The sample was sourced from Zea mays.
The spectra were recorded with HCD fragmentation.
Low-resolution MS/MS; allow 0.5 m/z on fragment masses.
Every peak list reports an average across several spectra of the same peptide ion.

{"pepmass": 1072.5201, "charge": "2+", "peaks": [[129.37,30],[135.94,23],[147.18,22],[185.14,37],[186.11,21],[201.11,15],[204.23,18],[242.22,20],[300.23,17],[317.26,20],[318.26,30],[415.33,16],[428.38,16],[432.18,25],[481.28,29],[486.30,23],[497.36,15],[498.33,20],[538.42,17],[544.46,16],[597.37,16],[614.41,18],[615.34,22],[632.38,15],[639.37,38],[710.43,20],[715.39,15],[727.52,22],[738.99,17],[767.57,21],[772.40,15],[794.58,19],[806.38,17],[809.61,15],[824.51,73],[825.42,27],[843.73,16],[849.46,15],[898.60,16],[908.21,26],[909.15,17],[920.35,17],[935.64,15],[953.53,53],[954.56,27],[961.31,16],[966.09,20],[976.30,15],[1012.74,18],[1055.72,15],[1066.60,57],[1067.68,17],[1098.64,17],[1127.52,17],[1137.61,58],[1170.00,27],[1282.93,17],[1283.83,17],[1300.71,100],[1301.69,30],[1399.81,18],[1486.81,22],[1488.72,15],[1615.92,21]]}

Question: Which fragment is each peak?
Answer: {"147.18": "y1", "204.23": "y2", "318.26": "y3", "481.28": "y4", "639.37": "y6", "710.43": "y7", "767.57": "y8", "824.51": "y9", "953.53": "y10", "1066.60": "y11", "1137.61": "y12", "1300.71": "y13", "1399.81": "y14", "1615.92": "y16", "300.23": "y3-18", "806.38": "y9-18", "727.52": "b7-18", "1488.72": "b15-17", "185.14": "a2", "825.42": "y9 13C", "954.56": "y10 13C", "1067.68": "y11 13C", "1301.69": "y13 13C"}

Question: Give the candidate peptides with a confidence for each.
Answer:
1. VIQGMDTVYAIEGGAGTYNGK (0.99)

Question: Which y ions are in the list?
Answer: y1, y2, y3, y4, y6, y7, y8, y9, y10, y11, y12, y13, y14 and y16.